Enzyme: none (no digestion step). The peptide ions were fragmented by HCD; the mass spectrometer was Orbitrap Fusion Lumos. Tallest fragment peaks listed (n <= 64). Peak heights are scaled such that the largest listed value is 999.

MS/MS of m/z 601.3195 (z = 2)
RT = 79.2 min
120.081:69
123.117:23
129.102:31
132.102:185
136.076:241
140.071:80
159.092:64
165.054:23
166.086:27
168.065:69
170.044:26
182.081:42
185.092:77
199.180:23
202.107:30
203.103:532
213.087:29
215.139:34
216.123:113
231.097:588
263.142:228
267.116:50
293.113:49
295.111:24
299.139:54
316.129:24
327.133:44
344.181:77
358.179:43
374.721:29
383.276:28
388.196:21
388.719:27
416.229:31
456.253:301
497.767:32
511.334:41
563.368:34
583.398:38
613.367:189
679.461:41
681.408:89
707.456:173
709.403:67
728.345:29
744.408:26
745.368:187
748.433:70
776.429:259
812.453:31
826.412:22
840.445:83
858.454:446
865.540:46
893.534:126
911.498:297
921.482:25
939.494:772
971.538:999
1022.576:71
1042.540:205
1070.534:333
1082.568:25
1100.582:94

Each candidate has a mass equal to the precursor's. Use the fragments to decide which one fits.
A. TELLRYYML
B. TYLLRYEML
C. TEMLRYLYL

The answer is A.

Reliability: near certain, 99%
Fragment matches: 971.538: y7, 939.494: b7, 231.097: b2, 203.103: a2, 858.454: y6, 1070.534: b8, 911.498: a7, 776.429: b6, 136.076: imm Y, 263.142: y2, 1042.540: a8, 613.367: b5, 745.368: y5, 132.102: y1, 1100.582: y8, 344.181: b3, 748.433: a6, 299.139: internal YY-CO, 267.116: internal YM-CO, 327.133: internal YY, 728.345: y5-NH3, 213.087: b2-H2O, 383.276: internal LLR, 388.719: b6^2+, 1082.568: y8-H2O, 921.482: b7-H2O, 295.111: internal YM